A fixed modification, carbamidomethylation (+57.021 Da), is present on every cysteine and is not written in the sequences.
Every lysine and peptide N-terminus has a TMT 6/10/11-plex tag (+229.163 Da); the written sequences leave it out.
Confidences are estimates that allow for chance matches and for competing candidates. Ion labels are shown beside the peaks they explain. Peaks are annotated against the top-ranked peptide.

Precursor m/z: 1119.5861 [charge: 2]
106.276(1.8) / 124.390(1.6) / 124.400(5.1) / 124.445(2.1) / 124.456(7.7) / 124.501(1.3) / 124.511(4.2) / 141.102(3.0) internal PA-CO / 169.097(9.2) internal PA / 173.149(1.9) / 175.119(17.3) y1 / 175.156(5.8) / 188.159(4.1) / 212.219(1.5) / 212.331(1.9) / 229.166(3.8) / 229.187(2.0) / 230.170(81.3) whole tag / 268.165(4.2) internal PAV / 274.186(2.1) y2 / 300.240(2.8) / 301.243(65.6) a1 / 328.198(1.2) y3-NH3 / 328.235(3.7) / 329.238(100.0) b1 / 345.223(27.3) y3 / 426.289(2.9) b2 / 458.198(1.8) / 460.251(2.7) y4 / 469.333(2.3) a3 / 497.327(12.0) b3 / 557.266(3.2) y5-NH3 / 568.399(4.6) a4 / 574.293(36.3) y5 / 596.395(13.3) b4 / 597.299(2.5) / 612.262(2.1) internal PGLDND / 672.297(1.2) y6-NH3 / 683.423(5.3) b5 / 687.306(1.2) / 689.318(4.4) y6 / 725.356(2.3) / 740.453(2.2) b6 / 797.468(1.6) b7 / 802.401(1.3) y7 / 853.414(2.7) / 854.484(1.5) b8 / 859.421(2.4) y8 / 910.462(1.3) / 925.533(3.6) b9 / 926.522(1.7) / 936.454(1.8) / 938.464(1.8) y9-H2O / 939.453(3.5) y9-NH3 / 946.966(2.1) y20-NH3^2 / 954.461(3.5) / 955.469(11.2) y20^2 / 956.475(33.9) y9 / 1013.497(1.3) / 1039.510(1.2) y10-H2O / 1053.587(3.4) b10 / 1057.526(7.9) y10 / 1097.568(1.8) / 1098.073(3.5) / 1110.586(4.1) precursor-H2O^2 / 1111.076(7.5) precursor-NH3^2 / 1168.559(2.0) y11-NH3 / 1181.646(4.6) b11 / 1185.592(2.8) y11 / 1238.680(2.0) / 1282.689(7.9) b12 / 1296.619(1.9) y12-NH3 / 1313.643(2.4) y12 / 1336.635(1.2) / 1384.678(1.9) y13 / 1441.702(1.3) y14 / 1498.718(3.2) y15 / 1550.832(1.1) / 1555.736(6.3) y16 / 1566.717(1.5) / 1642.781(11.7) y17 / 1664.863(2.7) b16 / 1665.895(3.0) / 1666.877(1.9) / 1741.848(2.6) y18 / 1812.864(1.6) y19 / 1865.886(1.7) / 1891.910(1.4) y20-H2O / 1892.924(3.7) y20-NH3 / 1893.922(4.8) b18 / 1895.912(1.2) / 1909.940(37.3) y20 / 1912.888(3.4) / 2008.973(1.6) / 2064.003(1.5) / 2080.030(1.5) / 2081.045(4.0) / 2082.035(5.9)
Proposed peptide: VPAVSGGGAQQTPGLDNDAVR
Confidence: secure, 99%
Modifications: only the fixed ones; Calculated mass: 2237.1603 Da; Mass error: -1.2 ppm; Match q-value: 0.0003; Source protein: Chaperone protein ClpB (clpB, A0A5P6NAN9); Position in protein: 71-91; Taxon: Qipengyuania flava; Observed mass: 2237.158 Da

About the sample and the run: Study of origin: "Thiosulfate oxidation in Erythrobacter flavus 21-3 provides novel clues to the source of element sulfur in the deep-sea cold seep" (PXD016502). Material from Qipengyuania flava was analysed. Sample details: strain: 21-3; genome: CP032228; material: cells; genotype: wild type; medium: 2216E marine broth in artificial seawater. Proteolysis was carried out with trypsin. Instrument and fragmentation method: Q Exactive Plus, HCD.